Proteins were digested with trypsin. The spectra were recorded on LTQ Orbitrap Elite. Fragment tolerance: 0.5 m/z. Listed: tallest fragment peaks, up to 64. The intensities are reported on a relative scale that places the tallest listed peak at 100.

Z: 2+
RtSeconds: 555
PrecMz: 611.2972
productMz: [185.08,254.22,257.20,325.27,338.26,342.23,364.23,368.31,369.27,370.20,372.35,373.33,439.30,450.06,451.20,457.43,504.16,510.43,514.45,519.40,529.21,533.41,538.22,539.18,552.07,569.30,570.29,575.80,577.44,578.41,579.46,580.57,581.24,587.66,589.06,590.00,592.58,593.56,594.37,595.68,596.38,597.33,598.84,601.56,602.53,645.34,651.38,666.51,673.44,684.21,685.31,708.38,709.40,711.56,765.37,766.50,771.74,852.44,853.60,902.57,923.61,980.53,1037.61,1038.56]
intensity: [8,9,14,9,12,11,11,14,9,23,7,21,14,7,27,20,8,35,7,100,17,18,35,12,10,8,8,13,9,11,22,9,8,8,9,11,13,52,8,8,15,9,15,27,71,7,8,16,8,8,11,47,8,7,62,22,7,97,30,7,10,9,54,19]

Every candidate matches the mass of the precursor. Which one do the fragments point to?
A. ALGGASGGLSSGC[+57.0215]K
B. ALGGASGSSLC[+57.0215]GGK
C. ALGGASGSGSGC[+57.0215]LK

ALGGASGGLSSGC[+57.0215]K, candidate A. Matches (b and y ions) = 18 for A, 13 for B and 13 for C.

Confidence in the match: 99%
Ion assignments: y3 (364.23), y4 (451.20), y5 (538.22), y6 (651.38), y7 (708.38), y8 (765.37), y9 (852.44), y11 (980.53), y12 (1037.61), y12^2+ (519.40), y13^2+ (575.80), b2 (185.08), b5 (370.20), b7 (514.45), y12-H2O^2+ (510.43), b6-H2O (439.30), a5 (342.23), precursor-H2O^2+ (602.53), y5 M+1 (539.18), y7 M+1 (709.40), y8 M+1 (766.50), y9 M+1 (853.60), y12 M+1 (1038.56)